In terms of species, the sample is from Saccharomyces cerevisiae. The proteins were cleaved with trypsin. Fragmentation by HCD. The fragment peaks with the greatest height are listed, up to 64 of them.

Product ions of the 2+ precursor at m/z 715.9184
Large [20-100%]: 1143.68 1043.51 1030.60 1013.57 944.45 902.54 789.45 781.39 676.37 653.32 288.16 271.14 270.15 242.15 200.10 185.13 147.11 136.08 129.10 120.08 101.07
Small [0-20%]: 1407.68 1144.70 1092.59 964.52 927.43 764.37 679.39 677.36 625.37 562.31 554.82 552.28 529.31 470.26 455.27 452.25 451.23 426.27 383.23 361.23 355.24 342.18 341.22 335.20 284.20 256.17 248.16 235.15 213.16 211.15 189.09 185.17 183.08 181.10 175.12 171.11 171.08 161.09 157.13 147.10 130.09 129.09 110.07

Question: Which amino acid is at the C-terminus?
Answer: The residue is lysine (K).

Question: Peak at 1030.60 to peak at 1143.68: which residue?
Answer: With a residue mass of 113.08, leucine or isoleucine (L/I) matches the gap of 113.08.

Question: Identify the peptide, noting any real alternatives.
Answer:
1. STVIQLLNNISTK (confidence 0.99)

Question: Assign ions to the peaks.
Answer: 270.15 (b3-H2O), 902.54 (y8), 789.45 (y7), 676.37 (y6), 288.16 (b3), 129.10 (y1-H2O), 147.11 (y1), 1013.57 (y9-NH3), 1030.60 (y9), 1143.68 (y10), 101.07 (imm(Q)), 355.24 (int. IQL), 335.20 (y3), 455.27 (int. LLNN), 189.09 (b2), 342.18 (int. LNN), 171.08 (b2-H2O), 161.09 (a2), 341.22 (int. VIQ), 248.16 (y2), 383.23 (b4-H2O), 130.09 (y1-NH3), 529.31 (b5)

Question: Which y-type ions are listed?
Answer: y1, y2, y3, y6, y7, y8, y9 and y10.

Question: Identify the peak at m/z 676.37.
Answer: m/z 676.37 = y6; the last 6 residues (NNISTK), charge 1+.

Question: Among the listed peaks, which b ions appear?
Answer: b2, b3 and b5.